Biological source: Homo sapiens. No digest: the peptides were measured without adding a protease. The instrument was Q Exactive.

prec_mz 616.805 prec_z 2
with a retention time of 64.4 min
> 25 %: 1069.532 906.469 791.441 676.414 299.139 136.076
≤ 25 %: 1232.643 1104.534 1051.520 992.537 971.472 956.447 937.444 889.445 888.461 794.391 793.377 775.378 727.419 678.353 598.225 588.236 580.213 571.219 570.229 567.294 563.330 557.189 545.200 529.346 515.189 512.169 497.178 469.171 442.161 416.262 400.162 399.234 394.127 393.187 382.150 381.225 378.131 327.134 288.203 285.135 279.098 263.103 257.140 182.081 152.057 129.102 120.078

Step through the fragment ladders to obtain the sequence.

Precursor neutral mass is 1231.595 Da (m/z 616.805, charge state 2+).

Reading the y ions from the C-terminus, with water plus a proton (19.018) as the start:
y2 288.203: +269.185 = tentatively L/I + R, order unknown
y3 416.262: +128.059 = Q
y4 529.346: +113.084 = L/I
y5 676.414: +147.068 = F
y6 791.441: +115.027 = D
y7 906.469: +115.028 = D
y8 1069.532: +163.063 = Y
MH+ exceeds the last y ion by 163.07, corresponding to Y

b series, N-terminal end first, starting from the mass of a proton (1.007):
b2 327.134: +326.127 = tentatively Y + Y
b3 442.161: +115.027 = D
b4 557.189: +115.028 = D

These steps get as far as YYDDFLQ[gap 269.185], leaving the gaps open. Mass does not tell L from I, so L stands for either.

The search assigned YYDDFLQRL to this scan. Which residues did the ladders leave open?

The gap of 269.185 is RL, calculated 269.185.
The peptide's calculated mass is 1231.587 Da.

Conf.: 0.99
Annotation: 288.203 = y2, 416.262 = y3, 529.346 = y4, 676.414 = y5, 791.441 = y6, 906.469 = y7, 1069.532 = y8, 327.134 = b2, 442.161 = b3, 557.189 = b4, 399.234 = y3-NH3, 888.461 = y7-H2O, 889.445 = y7-NH3, 1051.520 = y8-H2O, 299.139 = a2, 263.103 = internal DF, 279.098 = internal YD, 378.131 = internal DDF, 394.127 = internal YDD, 136.076 = imm. Y